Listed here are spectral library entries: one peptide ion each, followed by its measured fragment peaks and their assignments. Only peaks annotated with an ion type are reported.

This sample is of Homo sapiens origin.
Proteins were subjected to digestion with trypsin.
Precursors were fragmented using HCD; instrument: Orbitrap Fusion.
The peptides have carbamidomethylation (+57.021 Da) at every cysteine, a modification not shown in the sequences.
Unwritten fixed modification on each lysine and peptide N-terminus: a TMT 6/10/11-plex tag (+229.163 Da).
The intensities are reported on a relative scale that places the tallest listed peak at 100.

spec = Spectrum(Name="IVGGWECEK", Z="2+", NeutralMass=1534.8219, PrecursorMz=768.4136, ms2=[(230.17,100,"tag ion"),(315.26,30,"a1"),(343.25,62,"b1"),(376.28,64,"y1"),(442.32,30,"b2"),(499.34,12,"b3"),(665.35,21,"y3"),(794.39,14,"y4"),(871.48,14,"b6"),(1037.49,14,"y6"),(1094.51,46,"y7"),(1193.58,60,"y8")])
Confidence: good

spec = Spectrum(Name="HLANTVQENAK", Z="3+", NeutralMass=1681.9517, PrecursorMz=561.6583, ms2=[(101.07,8,"imm Q"),(230.17,22,"tag ion"),(276.18,12,"b3^2+"),(333.20,44,"b4^2+"),(367.23,25,"b1"),(374.72,100,"b5-H2O^2+"),(376.28,52,"y1"),(383.72,49,"b5^2+"),(400.73,16,"y5-H2O^2+"),(447.31,39,"y2"),(480.31,26,"b2"),(544.33,10,"y3-NH3"),(551.35,34,"b3"),(665.39,37,"b4"),(673.37,10,"y4-NH3"),(690.40,62,"y4"),(748.43,28,"b5-H2O"),(766.44,43,"b5"),(800.45,11,"y5-H2O"),(801.43,42,"y5-NH3"),(818.46,78,"y5"),(847.50,11,"b6-H2O"),(865.51,29,"b6")])
Confidence: firm

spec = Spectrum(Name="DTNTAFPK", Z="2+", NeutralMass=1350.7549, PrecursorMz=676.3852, ms2=[(230.17,68,"tag ion"),(345.20,22,"b1"),(376.28,24,"y1"),(446.25,10,"b2"),(473.33,100,"y2"),(560.29,12,"b3"),(620.40,21,"y3"),(633.34,8,"a4"),(644.31,6,"b4-NH3"),(661.34,23,"b4"),(667.38,21,"precursor-H2O^2+"),(667.88,30,"precursor-NH3^2+"),(691.43,15,"y4"),(704.38,7,"a5"),(714.36,7,"b5-H2O"),(732.37,42,"b5"),(792.48,8,"y5"),(851.45,15,"a6"),(879.44,60,"b6"),(906.52,7,"y6"),(1007.57,12,"y7")])
Confidence: firm